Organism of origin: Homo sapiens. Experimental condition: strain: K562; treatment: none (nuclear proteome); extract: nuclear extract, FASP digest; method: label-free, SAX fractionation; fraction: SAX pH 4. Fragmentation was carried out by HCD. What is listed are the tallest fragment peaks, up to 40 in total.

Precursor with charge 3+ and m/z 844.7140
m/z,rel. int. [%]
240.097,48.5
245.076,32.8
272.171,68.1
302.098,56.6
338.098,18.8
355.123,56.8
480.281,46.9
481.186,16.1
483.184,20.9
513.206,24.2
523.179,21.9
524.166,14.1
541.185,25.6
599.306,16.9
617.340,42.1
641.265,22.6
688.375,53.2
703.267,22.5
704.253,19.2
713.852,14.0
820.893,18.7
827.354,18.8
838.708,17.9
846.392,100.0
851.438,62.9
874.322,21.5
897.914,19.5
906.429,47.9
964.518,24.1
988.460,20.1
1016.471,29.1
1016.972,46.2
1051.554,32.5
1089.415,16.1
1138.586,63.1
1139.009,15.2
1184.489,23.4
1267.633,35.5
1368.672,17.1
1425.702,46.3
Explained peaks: b2-NH3 at 240.097, int DE at 245.076, int DEG at 302.098, b3-NH3 at 355.123, y4 at 480.281, b4-H2O at 483.184, b5-NH3 at 541.185, y5 at 617.340, y6 at 688.375, b6-H2O at 703.267, b6-NH3 at 704.253, y15++ at 820.893, precursor-H2O+++ at 838.708, y7 at 851.438, b8-H2O at 874.322, y17-NH3++ at 897.914, y17++ at 906.429, y8 at 964.518, y19++ at 1016.471, y19++ 13C at 1016.972, y9 at 1051.554, b10-H2O at 1089.415, y10 at 1138.586, y11 at 1267.633, y12 at 1368.672, y13 at 1425.702
Plausible peptides:
1. QQDEGYGNSQGTESSLYAHGYLK: 0.99
Elemental formula: C108H158N30O41
Calculated mass: 2531.1201 Da
Error: +0.0 ppm
Share of listed intensity explained: 70%
Cleavages seen: 13 of 22
Protein: RNA-binding protein 10 (RBM10, P98175)
Residues: 439-461
Organism: Homo sapiens